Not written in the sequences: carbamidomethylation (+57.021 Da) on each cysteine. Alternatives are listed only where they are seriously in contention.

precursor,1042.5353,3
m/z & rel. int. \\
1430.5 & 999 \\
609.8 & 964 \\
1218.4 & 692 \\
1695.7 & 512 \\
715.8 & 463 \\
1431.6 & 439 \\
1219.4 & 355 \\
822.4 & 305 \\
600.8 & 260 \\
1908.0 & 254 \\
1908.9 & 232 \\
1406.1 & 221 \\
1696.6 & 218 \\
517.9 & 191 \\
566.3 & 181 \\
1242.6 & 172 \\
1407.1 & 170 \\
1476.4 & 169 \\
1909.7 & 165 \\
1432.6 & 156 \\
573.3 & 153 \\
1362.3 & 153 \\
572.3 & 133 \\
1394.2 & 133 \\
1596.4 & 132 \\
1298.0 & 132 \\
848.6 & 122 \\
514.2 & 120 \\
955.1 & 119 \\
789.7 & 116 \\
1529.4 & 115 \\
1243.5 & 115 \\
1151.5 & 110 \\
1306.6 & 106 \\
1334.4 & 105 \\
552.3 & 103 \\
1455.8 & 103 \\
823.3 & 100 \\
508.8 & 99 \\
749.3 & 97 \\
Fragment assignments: y4 at 572.3 | y6 +HL at 822.4 | y10 at 1218.4 | y10²⁺ at 609.8 | y12 +PD at 1430.5 | y12²⁺ at 715.8 | y13 +V at 1529.4 | y22²⁺ at 1242.6 | y23²⁺ +Q at 1306.6 | y25²⁺ +AQ at 1406.1 | y26²⁺ +V at 1455.8 | b5 at 514.2 | b11 at 1151.5 | b14²⁺ +GCE at 749.3 | b16 +VV at 1695.7 | b16²⁺ at 848.6 | b18 +PD at 1908.0 | b27²⁺ at 1476.4 | b15-H2O²⁺ at 789.7 | y8²⁺ or b10-H2O²⁺ at 517.9 | y23-NH3²⁺ or y23-H2O²⁺ at 1298.0 | y6 isotope at 823.3 | y10 isotope at 1219.4 | y12 isotope at 1431.6 | b16 isotope at 1696.6 | b18 isotope at 1908.9
Peptide candidates:
#1 SKVAQQPLSLVGCEVVPDPSPDHLYSFR (0.90)
Theoretical neutral mass: 3124.5652 Da
Mass error: +6.0 ppm
Share of listed intensity explained: 78%
Organism: Homo sapiens
Precursor neutral mass: 3124.584 Da

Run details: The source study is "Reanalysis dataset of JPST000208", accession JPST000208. The sample derives from Homo sapiens. Conditions of this sample: material: cultured cells; health: colorectal cancer; mixed cell lines: SW480 (non-metastatic) and SW620 (metastatic). The proteins had been digested by trypsin. Run on LTQ Orbitrap Velos. Expect fragment mass errors of up to 0.5 m/z.